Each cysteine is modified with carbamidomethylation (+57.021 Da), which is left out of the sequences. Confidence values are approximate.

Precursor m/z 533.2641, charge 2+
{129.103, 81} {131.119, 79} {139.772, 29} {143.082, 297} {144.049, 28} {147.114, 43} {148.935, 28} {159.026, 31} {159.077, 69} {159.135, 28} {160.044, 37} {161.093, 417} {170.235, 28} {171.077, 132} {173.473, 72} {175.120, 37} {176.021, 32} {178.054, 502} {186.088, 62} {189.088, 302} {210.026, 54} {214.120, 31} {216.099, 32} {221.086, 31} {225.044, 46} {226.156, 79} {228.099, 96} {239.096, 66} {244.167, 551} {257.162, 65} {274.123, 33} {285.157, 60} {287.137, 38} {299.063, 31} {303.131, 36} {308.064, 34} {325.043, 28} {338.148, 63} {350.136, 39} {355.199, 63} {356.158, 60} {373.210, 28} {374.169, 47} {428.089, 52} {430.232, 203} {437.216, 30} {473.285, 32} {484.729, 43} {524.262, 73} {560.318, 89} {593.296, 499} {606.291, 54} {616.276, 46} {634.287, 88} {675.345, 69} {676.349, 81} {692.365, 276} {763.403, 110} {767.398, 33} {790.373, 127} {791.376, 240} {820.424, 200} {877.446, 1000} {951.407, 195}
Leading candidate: STGGAVYGEPK
Estimated confidence: very strong
Mods: none
Formula: C46H72N12O17
Calculated mass: 1064.5138 Da
Precursor mass error: -0.2 ppm
Explained intensity: 61%
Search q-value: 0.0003
Measured neutral mass: 1064.514 Da
Peptide ends: one end was not made by the enzyme
Order not fixed by the main ion series: S1-T2
Fragment annotation:
- 129.103: y1-H2O+
- 147.114: y1+
- 159.077: TG internal
- 161.093: a2+
- 171.077: b2-H2O+
- 186.088: GGA internal
- 189.088: b2+
- 216.099: TGG internal
- 226.156: y2-H2O+
- 228.099: b3-H2O+
- 244.167: y2+
- 285.157: GGAV internal
- 287.137: TGGA internal
- 303.131: b4+
- 350.136: YGE internal
- 355.199: y3-H2O+
- 356.158: b5-H2O+
- 373.210: y3+
- 374.169: b5+
- 430.232: y4+
- 524.262: p-H2O++
- 593.296: y5+
- 692.365: y6+
- 763.403: y7+
- 820.424: y8+
- 877.446: y9+

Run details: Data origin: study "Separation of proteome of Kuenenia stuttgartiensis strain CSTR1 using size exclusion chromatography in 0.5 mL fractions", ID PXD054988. Derived from Candidatus Kuenenia stuttgartensis. Experimental condition: run type: fraction series; strain: CSTR1; material: cell extract; extract: size exclusion fraction F17 (0.5 mL); fraction: F17. Peptides were generated by digestion with trypsin. For these measurements the instrument was Orbitrap Fusion and fragmentation was done by HCD.